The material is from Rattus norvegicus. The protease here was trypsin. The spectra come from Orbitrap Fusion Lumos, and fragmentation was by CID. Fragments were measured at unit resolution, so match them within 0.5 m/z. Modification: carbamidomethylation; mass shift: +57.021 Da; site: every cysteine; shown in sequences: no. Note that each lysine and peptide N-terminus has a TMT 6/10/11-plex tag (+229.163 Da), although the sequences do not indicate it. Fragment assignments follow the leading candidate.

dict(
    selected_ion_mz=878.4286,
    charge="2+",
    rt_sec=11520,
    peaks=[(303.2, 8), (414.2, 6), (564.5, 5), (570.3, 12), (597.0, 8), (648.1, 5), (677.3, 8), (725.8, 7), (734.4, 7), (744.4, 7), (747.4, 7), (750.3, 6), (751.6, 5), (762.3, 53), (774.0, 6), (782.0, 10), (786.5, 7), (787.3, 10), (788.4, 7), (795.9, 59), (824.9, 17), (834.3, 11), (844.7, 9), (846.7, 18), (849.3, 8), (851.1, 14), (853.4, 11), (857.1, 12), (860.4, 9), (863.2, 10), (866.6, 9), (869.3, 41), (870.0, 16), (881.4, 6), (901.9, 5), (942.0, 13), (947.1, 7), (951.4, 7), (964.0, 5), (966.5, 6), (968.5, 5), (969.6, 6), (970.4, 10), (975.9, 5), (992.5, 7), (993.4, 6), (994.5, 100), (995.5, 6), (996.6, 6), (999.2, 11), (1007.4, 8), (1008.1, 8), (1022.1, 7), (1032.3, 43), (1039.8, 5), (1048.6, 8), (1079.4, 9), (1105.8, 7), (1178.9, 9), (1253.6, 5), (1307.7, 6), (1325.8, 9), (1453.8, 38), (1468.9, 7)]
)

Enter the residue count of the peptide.
Length: 14 residues.

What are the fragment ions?
303.2 is y2 +HF, 762.3 is y6, 1079.4 is y9 +GFL, 1253.6 is y11 +SS, 677.3 is b5, 734.4 is b6 +G, 881.4 is b7 +F, 994.5 is b8 +L, 1178.9 is b10 +PS, 1325.8 is b11 +F, 1453.8 is b12 +Q, 795.9 is b13^2+ +H, 414.2 is y3-NH3, 744.4 is y6-H2O, 1307.7 is b11-H2O, 853.4 is a7, 966.5 is a8, 869.3 is prec-H2O^2+, 995.5 is b8 13C

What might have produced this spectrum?
DASSSGFLPSFQHF
Confidence: almost certain, 99%

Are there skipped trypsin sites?
No.

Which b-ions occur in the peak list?
b5, b6, b7, b8, b10, b11, b12 and b13.

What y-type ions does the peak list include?
y2, y6, y9 and y11.

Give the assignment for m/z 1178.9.
Peak m/z 1178.9 -> b10: the first 10 residues (DASSSGFLPS), charge 1+.